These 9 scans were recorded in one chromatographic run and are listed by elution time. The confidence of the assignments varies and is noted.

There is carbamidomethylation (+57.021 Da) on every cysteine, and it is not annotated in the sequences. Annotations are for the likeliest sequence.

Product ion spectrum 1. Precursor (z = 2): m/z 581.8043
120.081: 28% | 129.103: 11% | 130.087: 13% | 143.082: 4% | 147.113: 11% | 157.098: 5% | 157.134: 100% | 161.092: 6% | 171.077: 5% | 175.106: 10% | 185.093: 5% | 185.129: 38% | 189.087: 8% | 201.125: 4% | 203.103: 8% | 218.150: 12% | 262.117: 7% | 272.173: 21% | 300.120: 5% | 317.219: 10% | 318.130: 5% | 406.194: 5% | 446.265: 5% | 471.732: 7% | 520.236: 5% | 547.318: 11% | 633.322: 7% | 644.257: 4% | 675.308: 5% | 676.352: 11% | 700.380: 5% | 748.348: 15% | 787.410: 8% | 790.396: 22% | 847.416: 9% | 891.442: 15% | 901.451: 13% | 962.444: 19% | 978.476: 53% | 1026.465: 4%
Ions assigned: y1 +K at 147.113, y2 +A at 218.150, y3 +V at 317.219, y4 +E at 446.265, y6 +ET at 676.352, y7 +N at 790.396, y8 +T at 891.442, y9 +S at 978.476, b2 +AL at 185.129, y1-18 at 129.103, y1-17 at 130.087, y2-17 at 201.125, a2 at 157.134, int(ST-28) at 161.092, int(ST-18) at 171.077, int(ST) at 189.087
Candidates:
1. ALSTNETEVAK (99%)
Molecular formula: C48H83N13O20 | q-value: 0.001 | Neutral mass: 1161.594 Da

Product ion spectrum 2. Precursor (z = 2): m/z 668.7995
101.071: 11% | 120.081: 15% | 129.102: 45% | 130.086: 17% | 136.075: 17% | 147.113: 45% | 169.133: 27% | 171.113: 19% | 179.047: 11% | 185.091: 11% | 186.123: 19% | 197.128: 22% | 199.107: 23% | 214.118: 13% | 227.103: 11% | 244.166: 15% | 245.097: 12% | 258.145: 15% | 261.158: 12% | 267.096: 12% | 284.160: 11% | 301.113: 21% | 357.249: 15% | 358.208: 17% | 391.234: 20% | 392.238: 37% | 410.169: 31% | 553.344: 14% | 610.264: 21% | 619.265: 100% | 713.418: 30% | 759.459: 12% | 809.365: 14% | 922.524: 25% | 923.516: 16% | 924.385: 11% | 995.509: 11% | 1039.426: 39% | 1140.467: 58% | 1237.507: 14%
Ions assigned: y1 +K at 147.113, y6 at 809.365, y7 +D at 924.385, y8 +D at 1039.426, y9 +T at 1140.467, y10 +P at 1237.507, y10(2+) at 619.265, b2 +VP at 197.128, y1-18 at 129.102, y1-17 at 130.086, y2-18 at 258.145, y10-18(2+) at 610.264, a2 at 169.133, int(PT-28) at 171.113, int(PT) at 199.107
Candidates:
1. VPTDDW[+3.9949]DEVEK (85%)
Molecular formula: C57H85N13O24 | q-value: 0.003 | Source protein: ATP-dependent RNA helicase DBP5 (DBP5, Q5AJD0) | Protein positions: 522-532 | Species: Candida albicans | Neutral mass: 1335.584 Da

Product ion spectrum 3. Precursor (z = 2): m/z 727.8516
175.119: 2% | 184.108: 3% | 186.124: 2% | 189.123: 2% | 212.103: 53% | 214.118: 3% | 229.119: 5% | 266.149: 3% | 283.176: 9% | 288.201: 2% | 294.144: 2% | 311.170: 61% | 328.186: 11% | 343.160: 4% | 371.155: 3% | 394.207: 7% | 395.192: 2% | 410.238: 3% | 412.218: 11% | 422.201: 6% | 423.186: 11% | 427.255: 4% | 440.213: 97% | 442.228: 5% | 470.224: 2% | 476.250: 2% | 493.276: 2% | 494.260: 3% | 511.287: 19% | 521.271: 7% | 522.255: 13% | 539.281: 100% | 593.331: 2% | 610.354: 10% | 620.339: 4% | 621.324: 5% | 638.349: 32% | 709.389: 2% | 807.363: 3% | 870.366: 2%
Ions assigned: -
Candidates: no peptide assigned
Neutral mass: 1453.689 Da

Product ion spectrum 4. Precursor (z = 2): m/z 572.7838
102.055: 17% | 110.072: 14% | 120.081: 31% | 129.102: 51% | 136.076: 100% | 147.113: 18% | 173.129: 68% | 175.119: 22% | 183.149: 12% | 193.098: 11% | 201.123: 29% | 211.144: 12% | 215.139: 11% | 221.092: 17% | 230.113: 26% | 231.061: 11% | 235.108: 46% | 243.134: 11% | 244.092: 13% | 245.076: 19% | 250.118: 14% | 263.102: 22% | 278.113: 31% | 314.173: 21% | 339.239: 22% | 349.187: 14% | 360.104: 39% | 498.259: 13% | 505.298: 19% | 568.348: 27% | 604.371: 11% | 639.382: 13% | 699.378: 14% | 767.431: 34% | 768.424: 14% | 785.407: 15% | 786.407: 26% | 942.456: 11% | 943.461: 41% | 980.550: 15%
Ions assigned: y2 +PN at 230.113, y5 +PLK at 568.348, y6 +A at 639.382, y7 +Q at 767.431, b2 +DF at 263.102, a2 at 235.108, int(PLK) at 339.239, immonium F at 120.081
Candidates:
1. DFDQAPLKPN (99%)
Molecular formula: C51H77N13O17 | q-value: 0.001 | Neutral mass: 1143.553 Da

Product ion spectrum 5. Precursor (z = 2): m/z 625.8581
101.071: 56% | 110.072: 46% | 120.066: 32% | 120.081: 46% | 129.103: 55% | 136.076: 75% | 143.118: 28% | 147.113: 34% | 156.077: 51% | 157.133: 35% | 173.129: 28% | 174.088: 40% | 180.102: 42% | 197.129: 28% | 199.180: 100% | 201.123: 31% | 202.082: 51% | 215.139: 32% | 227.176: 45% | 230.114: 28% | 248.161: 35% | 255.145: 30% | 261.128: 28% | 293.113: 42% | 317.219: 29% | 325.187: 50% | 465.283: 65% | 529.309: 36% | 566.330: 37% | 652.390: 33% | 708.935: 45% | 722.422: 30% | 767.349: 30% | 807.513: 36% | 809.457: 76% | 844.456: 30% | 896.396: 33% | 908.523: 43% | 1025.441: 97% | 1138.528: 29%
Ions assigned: y1 +H at 156.077, y2 +V at 255.145, y4 +PI at 465.283, y5 +T at 566.330, y7 +GV at 722.422, y8 +S at 809.457, y9 +V at 908.523, b2 +IT at 215.139, b2-18 at 197.129, b3-18 at 325.187, immonium Q at 101.071, immonium H at 110.072
Candidates:
1. ITQVSGVTPIVH (99%)
Molecular formula: C56H95N15O17 | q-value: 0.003 | Neutral mass: 1249.702 Da

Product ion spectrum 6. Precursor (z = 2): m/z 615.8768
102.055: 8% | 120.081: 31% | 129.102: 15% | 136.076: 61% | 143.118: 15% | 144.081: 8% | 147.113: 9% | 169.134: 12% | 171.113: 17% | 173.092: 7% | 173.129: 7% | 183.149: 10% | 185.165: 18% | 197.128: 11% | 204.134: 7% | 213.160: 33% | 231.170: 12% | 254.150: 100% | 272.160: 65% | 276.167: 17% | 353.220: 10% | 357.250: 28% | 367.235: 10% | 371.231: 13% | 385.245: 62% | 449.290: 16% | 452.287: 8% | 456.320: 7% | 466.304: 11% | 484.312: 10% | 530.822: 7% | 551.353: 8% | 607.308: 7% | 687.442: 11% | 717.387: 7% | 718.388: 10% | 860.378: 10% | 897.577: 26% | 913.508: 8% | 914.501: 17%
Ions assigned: y1 +K at 147.113, y6 at 687.442, y8 +PI at 897.577, y8(2+) at 449.290, y9(2+) +Y at 530.822, b2 +VA at 171.113, y1-18 at 129.102, a2 at 143.118, int(PIQL) at 452.287, int(PIQLV) at 551.353, immonium Y at 136.076
Candidates:
1. VAYPIQLVVTK (70%)
Neutral mass: 1229.739 Da

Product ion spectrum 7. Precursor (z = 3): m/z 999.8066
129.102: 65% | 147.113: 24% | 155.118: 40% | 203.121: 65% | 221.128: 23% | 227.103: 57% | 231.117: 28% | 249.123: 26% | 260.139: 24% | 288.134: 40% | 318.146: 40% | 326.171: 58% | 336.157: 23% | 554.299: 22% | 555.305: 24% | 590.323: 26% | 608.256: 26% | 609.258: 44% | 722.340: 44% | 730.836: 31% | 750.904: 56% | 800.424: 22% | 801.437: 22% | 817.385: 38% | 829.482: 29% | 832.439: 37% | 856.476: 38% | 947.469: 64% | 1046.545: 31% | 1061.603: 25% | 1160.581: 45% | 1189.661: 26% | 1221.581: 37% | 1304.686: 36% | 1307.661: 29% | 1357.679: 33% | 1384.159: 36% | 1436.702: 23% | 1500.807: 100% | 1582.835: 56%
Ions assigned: y1 +K at 147.113, y5 at 590.323, y7 +EL at 832.439, y8 +D at 947.469, y9 +V at 1046.545, y10 +N at 1160.581, y11 +F at 1307.661, y12 +E at 1436.702, y21(2+) at 1221.581, y24(2+) +PEV at 1384.159, b2 +VM at 231.117, y1-18 at 129.102, a2 at 203.121, int(PEV) at 326.171
Candidates:
1. VMPEVPQHEPSTTQEFNVDELSNELK (90%)
Molecular formula: C129H201N33O47S | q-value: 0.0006 | Neutral mass: 2996.398 Da

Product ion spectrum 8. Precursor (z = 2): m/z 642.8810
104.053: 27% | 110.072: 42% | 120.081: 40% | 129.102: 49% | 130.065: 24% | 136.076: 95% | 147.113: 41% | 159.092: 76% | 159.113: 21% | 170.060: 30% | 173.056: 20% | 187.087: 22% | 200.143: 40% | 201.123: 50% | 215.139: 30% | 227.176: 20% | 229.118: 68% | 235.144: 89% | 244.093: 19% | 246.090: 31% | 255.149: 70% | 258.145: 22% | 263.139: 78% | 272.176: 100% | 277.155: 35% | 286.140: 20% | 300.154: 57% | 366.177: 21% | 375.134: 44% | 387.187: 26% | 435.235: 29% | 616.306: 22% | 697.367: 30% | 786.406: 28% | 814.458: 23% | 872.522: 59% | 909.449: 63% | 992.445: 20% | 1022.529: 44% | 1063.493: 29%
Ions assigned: y1 +K at 147.113, y8 at 872.522, b2 +ID at 229.118, b3 +A at 300.154, y1-18 at 129.102, a2 at 201.123
Candidates:
1. IDAISQVINIAK (75%)
Neutral mass: 1283.747 Da

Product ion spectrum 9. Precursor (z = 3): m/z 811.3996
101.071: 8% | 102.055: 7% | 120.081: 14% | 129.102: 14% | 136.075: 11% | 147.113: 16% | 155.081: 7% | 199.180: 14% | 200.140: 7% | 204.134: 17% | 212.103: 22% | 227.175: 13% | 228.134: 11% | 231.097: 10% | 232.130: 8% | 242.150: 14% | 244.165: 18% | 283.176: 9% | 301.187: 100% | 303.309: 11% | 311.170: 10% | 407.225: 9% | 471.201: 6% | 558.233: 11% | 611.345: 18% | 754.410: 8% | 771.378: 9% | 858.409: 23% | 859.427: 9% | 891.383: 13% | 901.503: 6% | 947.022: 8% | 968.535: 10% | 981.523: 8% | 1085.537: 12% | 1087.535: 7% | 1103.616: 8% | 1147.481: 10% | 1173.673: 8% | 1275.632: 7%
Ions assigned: y1 +K at 147.113, y2 +G at 204.134, y3 +P at 301.187, y6 +PNV at 611.345, y7 +C at 771.378, y8 +S at 858.409, y10 +NL at 1085.537, b2 +IQ at 242.150, b8 at 891.383, y1-18 at 129.102, y3-18 at 283.176, int(PG) at 155.081, int(LN-28) at 200.140, int(PN) at 212.103, int(LN) at 228.134, int(TE) at 231.097, int(PNV) at 311.170, int(CPNV) at 471.201, immonium Q at 101.071, immonium E at 102.055, immonium F at 120.081
Candidates:
1. IQDSEFNGITELNLSCPNVPGK (90%)
Molecular formula: C104H166N28O37S | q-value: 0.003 | Neutral mass: 2431.177 Da

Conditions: Digestion: trypsin. MS2 fragmentation method: HCD.